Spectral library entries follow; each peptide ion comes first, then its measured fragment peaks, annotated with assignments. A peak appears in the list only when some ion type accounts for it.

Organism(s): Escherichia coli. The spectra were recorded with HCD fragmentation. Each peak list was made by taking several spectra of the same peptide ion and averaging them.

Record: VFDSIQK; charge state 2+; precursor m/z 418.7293
72.081=100% imm. V,
84.045=12% imm. Q-NH3,
84.081=3% imm. K-NH3,
86.097=19% imm. L/I,
101.071=5% imm. Q,
120.081=48% imm. F,
129.102=5% y_1-H2O,
130.086=2% y_1-NH3,
147.113=4% y_1,
173.128=1% int SI-CO,
201.123=2% int SI,
203.066=1% int DS,
219.149=33% a_2,
242.150=3% int IQ,
247.144=4% b_2,
257.160=8% y_2-H2O,
258.145=12% y_2-NH3,
263.102=2% int FD,
275.171=12% y_2,
298.139=6% int DSI-H2O,
316.150=2% int DSI,
332.124=3% int FDS-H2O,
350.134=4% int FDS,
388.254=3% y_3,
475.287=6% y_4,
590.313=6% y_5,
737.382=1% y_6
Confidence: 99%

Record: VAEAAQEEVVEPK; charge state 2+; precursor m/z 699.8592
101.071=7% imm. Q,
102.055=16% imm. E,
129.102=23% y_1-H2O,
130.087=9% y_1-NH3,
143.118=65% a_2,
147.113=22% y_1,
171.113=100% b_2,
200.103=14% int AQ,
226.155=12% y_2-H2O,
241.082=5% int EE-H2O,
244.166=95% y_2,
258.109=8% int QE,
259.092=6% int EE,
271.140=8% int AAQ,
300.156=43% b_3,
326.171=6% int VEP,
329.146=6% int AQE,
343.161=15% int AEAA,
355.198=48% y_3-H2O,
358.161=9% int EEV,
371.193=17% b_4,
373.208=19% y_3,
387.151=9% int QEE,
442.230=6% b_5,
458.188=6% int AQEE,
470.243=6% y_8-H2O 2+,
472.277=20% y_4,
486.220=6% int QEEV,
571.346=16% y_5,
828.373=6% b_8,
829.432=35% y_7,
939.477=7% y_8-H2O,
940.464=16% y_8-NH3,
957.489=32% y_8,
1028.526=47% y_9,
1099.563=35% y_10,
1228.606=19% y_11,
1299.643=9% y_12
Confidence: 99%

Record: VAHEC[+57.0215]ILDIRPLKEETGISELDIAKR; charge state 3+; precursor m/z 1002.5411
209.104=5% int AH,
239.114=3% int HE-CO,
249.098=4% int HE-H2O,
267.109=13% int HE,
290.161=5% b_3-H2O,
308.172=39% b_3,
338.146=4% int AHE,
409.220=4% a_4,
437.215=21% b_4,
487.336=26% y_4,
597.244=11% b_5,
604.317=3% b_10 2+,
710.330=12% b_6,
715.446=5% y_6,
773.430=3% b_13 2+,
823.414=7% b_7,
844.490=3% y_7,
899.997=4% y_16 2+,
902.475=4% b_15 2+,
931.522=14% y_8,
938.440=35% b_8,
945.837=50% y_24 3+,
952.998=4% b_16 2+,
969.523=13% y_25 3+,
978.049=9% y_17 2+,
996.538=9% p-H2O 3+,
1026.082=5% y_18-NH3 2+,
1034.593=100% y_18 2+,
1038.051=4% b_18 2+,
1051.522=4% b_9,
1092.108=14% y_19 2+,
1101.627=8% y_10,
1148.654=20% y_20 2+,
1202.673=8% y_11,
1205.195=13% y_21 2+,
1207.623=3% b_10,
1260.146=6% b_22 2+,
1276.696=6% y_22-NH3 2+,
1285.204=35% y_22 2+,
1331.711=6% y_12,
1340.717=6% y_23-H2O 2+,
1349.721=34% y_23 2+,
1460.757=4% y_13
Confidence: 99%